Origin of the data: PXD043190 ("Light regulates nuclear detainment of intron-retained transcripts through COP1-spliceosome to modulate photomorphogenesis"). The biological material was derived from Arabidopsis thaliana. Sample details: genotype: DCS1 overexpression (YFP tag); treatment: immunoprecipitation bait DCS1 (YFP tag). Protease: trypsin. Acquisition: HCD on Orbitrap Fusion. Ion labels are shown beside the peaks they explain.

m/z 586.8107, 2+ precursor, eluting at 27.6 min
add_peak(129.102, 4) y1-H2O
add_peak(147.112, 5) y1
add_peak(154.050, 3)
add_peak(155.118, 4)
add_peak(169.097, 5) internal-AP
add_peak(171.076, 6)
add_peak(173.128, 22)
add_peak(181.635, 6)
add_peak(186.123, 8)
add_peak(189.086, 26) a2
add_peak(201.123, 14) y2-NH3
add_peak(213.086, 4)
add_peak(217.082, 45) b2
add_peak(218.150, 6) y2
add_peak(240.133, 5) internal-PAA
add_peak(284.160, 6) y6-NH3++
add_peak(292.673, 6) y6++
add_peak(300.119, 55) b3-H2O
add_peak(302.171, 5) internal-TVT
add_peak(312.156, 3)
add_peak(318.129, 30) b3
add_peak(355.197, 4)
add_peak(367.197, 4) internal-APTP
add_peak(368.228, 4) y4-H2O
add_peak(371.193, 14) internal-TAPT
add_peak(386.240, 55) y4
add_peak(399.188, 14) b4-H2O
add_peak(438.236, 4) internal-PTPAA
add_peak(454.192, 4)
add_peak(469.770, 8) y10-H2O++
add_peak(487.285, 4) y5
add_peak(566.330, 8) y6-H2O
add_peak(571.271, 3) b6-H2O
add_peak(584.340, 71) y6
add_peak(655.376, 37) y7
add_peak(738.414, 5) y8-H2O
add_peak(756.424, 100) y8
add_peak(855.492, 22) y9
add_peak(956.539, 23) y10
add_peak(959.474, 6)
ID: SETVTAPTPAAK (very high)
Molecular formula: C50H85N13O19; Theoretical neutral mass: 1171.6085 Da; Matched intensity: 89%; Backbone bonds with an ion: 9 of 11; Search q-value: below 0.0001; Observed mass: 1171.607 Da